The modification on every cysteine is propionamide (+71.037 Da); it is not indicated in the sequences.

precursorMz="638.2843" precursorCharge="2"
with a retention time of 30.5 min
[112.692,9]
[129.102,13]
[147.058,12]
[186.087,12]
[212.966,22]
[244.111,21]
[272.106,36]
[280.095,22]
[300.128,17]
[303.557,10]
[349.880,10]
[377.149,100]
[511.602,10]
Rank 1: NANIAGAASEPCS
ID confidence: 90%
Chemical formula: C50H82N16O21S | Calculated monoisotopic mass: 1274.5561 Da | Precursor mass error: -1.6 ppm | Share of listed intensity explained: 71% | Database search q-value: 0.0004 | Protein match: 5'-deoxynucleotidase HDDC2 (HDDC2, Q0P565) | Residues: 193-205 | Neutral mass: 1274.554 Da
Interpreted peaks:
[112.692,9] "n/a"
[129.102,13] "n/a"
[147.058,12] "n/a"
[186.087,12] "b2"
[212.966,22] "n/a"
[244.111,21] "internal PC-28"
[272.106,36] "internal PC"
[280.095,22] "y2"
[300.128,17] "b3"
[303.557,10] "n/a"
[349.880,10] "n/a"
[377.149,100] "y3"
[511.602,10] "n/a"

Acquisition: The material is from Bos taurus. Protein cleavage by trypsin. Acquired on Q Exactive HF.